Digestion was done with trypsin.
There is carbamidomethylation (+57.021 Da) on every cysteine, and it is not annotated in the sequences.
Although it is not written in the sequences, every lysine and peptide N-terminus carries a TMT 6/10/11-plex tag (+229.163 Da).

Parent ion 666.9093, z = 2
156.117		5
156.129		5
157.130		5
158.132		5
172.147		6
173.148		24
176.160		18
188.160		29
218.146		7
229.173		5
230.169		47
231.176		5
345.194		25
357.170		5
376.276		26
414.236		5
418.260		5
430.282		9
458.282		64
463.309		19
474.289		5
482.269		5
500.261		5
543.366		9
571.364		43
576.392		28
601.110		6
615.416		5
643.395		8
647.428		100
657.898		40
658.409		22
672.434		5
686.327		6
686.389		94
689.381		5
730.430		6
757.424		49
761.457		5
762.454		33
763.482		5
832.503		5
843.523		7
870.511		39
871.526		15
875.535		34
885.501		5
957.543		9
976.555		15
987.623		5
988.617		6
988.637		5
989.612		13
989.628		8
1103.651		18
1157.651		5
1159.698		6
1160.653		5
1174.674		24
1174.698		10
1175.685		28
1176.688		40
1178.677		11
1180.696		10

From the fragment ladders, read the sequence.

For the precursor at m/z 666.9093 in charge state 2+, the neutral mass is 1331.804 Da.

y-ion series, C-terminus onward, starting at 19.018 (water plus a proton):
y1 376.276: +357.258 = K(+229.16)
y2 463.309: +87.033 = S
y3 576.392: +113.083 = L/I
y4 647.428: +71.036 = A
y5 762.454: +115.026 = D
y6 875.535: +113.081 = L/I
y7 988.617: +113.082 = L/I
From: last y ion; to: whole peptide (MH+); difference: 344.19 = D with the terminal +229.16

b ions read from the N-terminal end; the starting point is a proton (1.007):
b1 345.194: +344.187 = D with the terminal +229.16
b2 458.282: +113.088 = L/I
b3 571.364: +113.082 = L/I
b4 686.389: +115.025 = D
b5 757.424: +71.035 = A
b6 870.511: +113.087 = L/I
b7 957.543: +87.032 = S
Last b ion to whole peptide (MH+, less water): 357.26 = K(+229.16)

Match = DLLDALSK, mass (calc.) = 1331.807 Da. The ladders do not distinguish L from I.

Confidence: confident
Matched peaks: {"y1 +K": 376.276, "y2 +S": 463.309, "y3 +L": 576.392, "y4 +A": 647.428, "y5 +D": 762.454, "y6 +L": 875.535, "y7 +L": 988.617, "b1 +D": 345.194, "b2 +L": 458.282, "b3 +L": 571.364, "b4 +D": 686.389, "b5 +A": 757.424, "b6 +L": 870.511, "b7 +S": 957.543, "a2": 430.282, "a3": 543.366, "p-H2O 2+": 657.898, "intact tag": 230.169, "y7 isotope": 989.628}